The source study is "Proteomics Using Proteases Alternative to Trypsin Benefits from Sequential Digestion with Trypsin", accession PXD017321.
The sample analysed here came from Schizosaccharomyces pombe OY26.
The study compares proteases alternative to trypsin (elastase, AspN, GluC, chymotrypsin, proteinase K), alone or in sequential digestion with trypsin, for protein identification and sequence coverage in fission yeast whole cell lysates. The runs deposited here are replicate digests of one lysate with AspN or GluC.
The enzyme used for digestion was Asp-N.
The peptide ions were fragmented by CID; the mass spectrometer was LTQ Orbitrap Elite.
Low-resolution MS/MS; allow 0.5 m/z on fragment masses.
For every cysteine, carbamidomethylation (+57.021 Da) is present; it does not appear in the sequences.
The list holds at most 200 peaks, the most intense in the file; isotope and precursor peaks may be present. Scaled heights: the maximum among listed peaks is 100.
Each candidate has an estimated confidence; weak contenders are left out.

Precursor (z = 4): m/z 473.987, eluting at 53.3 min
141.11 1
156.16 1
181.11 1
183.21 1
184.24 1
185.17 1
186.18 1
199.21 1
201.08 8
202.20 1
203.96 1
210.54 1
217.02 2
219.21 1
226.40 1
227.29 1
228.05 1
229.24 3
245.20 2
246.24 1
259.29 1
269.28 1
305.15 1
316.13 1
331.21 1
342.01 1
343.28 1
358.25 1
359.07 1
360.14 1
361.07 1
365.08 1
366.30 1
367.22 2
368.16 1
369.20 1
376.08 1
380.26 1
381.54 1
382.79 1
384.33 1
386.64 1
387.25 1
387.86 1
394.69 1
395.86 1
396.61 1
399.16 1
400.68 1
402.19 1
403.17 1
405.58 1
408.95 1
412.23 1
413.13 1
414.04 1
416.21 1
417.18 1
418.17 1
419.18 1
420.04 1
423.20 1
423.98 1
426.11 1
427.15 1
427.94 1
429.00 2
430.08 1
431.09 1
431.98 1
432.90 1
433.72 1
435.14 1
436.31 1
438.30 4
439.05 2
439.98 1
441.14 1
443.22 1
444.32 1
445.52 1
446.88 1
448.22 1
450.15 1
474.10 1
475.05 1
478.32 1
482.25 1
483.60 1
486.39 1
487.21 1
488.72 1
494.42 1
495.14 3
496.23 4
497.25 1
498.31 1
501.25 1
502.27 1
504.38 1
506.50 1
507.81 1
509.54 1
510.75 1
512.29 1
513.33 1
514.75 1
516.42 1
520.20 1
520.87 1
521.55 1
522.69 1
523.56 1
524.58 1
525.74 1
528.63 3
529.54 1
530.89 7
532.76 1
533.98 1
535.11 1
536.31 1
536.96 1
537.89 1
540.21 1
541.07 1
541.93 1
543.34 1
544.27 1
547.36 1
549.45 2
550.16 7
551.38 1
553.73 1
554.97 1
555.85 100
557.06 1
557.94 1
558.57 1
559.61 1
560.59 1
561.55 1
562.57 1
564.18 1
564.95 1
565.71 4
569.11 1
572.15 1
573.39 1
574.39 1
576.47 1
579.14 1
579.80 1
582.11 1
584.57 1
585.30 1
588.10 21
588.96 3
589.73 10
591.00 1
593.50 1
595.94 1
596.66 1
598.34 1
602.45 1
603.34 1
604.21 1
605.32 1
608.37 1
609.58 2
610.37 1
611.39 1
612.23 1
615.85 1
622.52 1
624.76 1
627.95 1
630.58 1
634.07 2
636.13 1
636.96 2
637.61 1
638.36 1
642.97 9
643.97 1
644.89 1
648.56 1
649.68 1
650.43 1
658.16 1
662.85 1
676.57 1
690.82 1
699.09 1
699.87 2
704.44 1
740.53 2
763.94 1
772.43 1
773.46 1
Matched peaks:
367.22  y3 +YGK
496.23  y4 +E
555.85  y14+++
229.24  b2 +DI
642.97  b11++
634.07  b11-H2O++
201.08  a2
368.16  y3 isotope
497.25  y4 isotope
Sequences that fit:
1. DIGKEETREPEIEYGK: 90%
Modified residues: none
Bonds covered: 4 of 15
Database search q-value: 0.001
From protein: L-2-aminoadipate reductase (lys1, P40976)
Residues: 965-980
Species: Schizosaccharomyces pombe
Stretches of unproven order: D1-I2, G3-E11, Y14-K16